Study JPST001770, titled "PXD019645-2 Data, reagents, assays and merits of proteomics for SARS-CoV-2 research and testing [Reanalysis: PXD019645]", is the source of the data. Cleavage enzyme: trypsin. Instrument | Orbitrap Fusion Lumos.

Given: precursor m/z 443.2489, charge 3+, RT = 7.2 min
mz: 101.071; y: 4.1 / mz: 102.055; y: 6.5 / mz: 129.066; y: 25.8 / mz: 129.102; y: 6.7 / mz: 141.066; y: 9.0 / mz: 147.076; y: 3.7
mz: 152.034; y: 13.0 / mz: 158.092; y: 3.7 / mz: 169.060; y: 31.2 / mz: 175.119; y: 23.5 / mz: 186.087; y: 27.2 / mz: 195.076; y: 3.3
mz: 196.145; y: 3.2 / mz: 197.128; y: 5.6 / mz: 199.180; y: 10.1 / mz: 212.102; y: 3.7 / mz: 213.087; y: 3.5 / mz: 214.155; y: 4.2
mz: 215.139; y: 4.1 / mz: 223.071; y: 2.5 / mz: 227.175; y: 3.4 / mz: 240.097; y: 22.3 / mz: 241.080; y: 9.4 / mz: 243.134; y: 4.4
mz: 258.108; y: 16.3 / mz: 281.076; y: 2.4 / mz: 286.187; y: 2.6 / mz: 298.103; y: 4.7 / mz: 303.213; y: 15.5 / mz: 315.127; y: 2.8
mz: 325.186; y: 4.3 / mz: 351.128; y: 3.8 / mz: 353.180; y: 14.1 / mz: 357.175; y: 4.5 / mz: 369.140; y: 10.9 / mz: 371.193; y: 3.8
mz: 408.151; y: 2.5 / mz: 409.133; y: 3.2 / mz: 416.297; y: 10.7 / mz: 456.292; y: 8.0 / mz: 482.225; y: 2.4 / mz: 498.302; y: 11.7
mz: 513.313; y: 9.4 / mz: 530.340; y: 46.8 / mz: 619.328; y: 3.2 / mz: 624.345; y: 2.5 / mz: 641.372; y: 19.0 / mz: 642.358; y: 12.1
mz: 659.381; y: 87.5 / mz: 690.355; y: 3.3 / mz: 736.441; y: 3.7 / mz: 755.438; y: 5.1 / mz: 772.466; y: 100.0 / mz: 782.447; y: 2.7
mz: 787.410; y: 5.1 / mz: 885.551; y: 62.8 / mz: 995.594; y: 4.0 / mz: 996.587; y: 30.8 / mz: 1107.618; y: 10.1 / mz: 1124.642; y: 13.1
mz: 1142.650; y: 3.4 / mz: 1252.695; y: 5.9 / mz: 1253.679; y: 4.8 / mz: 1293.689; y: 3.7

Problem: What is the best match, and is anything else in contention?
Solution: {"GQEQLLENIKR": "firm, 99%"}

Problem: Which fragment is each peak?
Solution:
m/z 101.071: imm Q
m/z 102.055: imm E
m/z 158.092: a(2)
m/z 169.060: b(2)-NH3
m/z 175.119: y(1)
m/z 186.087: b(2)
m/z 199.180: LL-CO internal
m/z 215.139: LE-CO internal
m/z 227.175: LL internal
m/z 240.097: QE-H2O internal
m/z 243.134: LE internal
m/z 258.108: QE internal
m/z 286.187: y(2)-NH3
m/z 298.103: b(3)-NH3
m/z 303.213: y(2)
m/z 315.127: b(3)
m/z 353.180: EQL-H2O internal
m/z 357.175: LEN internal
m/z 371.193: EQL internal
m/z 416.297: y(3)
m/z 498.302: y(8)-H2O++
m/z 513.313: y(4)-NH3
m/z 530.340: y(4)
m/z 641.372: y(5)-H2O
m/z 642.358: y(5)-NH3
m/z 659.381: y(5)
m/z 755.438: y(6)-NH3
m/z 772.466: y(6)
m/z 885.551: y(7)
m/z 995.594: y(8)-H2O
m/z 996.587: y(8)-NH3
m/z 1124.642: y(9)-H2O
m/z 1142.650: y(9)
m/z 1252.695: y(10)-H2O
m/z 1253.679: y(10)-NH3

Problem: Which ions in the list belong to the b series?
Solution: b2 and b3.

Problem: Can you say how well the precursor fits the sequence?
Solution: The calculated value is m/z 443.2491, and the resulting error is -0.5 ppm.

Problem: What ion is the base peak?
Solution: m/z 772.466 corresponds to y(6), i.e. the last 6 residues (LENIKR), charge 1+.